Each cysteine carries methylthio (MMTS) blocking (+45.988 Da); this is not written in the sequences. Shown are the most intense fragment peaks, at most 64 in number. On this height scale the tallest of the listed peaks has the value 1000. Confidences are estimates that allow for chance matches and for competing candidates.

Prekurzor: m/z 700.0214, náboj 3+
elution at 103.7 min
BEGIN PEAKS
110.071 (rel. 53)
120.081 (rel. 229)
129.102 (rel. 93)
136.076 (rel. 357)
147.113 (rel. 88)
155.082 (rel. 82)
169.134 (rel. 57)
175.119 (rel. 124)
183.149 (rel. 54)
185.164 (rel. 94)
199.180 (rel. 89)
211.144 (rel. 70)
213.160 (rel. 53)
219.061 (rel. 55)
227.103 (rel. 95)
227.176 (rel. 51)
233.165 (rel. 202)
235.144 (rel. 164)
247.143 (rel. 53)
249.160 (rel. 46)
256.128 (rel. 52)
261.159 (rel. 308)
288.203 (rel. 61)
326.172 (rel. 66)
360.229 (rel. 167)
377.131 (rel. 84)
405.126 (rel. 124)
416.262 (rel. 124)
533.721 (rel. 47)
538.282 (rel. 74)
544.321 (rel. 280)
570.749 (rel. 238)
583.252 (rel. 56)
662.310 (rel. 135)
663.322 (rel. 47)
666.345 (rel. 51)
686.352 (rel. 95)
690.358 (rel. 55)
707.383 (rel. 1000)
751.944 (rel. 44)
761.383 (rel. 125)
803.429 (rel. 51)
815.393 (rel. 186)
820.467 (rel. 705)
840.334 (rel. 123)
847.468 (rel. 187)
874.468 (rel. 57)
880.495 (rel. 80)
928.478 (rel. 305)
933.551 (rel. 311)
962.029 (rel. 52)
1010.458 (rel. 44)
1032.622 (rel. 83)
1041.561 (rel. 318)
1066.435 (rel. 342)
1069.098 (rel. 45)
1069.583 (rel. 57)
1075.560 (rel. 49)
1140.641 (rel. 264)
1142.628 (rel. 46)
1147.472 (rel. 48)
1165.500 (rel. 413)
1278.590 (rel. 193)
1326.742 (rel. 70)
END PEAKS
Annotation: {"175.119": "y1 +R", "288.203": "y2 +L", "416.262": "y3 +Q", "544.321": "y4 +Q", "707.383": "y5 +Y", "820.467": "y6 +I", "933.551": "y7 +I", "1032.622": "y8 +V", "847.468": "y15++", "256.128": "b3 +TGP", "405.126": "b4 +C", "840.334": "b9", "1066.435": "b11 +PE", "1165.500": "b12 +V", "1278.590": "b13 +I", "690.358": "y5-NH3", "377.131": "a4", "155.082": "GP internal", "185.164": "VI-CO internal", "199.180": "II-CO internal", "213.160": "VI internal", "227.103": "PE internal", "227.176": "II internal", "326.172": "PEV internal", "136.076": "immonium Y"}
Peptide candidates: {"TGPCPPGPSPEVIIYQQLR": "very strong"}
Elemental formula: C93H148N24O27S2
Calculated mass: 2097.0387 Da
Explained intensity: 55%
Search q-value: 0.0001
Neutral mass: 2097.042 Da
Residues the ladder does not order: T1-P3, P5-S9, P10-E11
Probable second peptide in the scan: LFVLLEYNYVK, 2+, precursor 700.90. Ions: y1 147.113, b2 261.159, b3 360.229, y5 686.352, y6 815.393, y7 928.478, y8 1041.561

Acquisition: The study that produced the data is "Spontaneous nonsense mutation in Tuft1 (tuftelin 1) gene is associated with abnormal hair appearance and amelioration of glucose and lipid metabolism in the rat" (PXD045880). Taxonomy: Rattus norvegicus. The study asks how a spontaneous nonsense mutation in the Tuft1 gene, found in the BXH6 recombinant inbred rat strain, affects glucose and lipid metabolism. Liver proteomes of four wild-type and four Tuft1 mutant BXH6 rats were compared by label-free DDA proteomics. The sample: strain: BXH6 recombinant inbred; material: liver; genotype: Tuft1 nonsense mutant. Protease for the digest: trypsin. Instrument: Orbitrap Exploris 480 (fragmentation by HCD).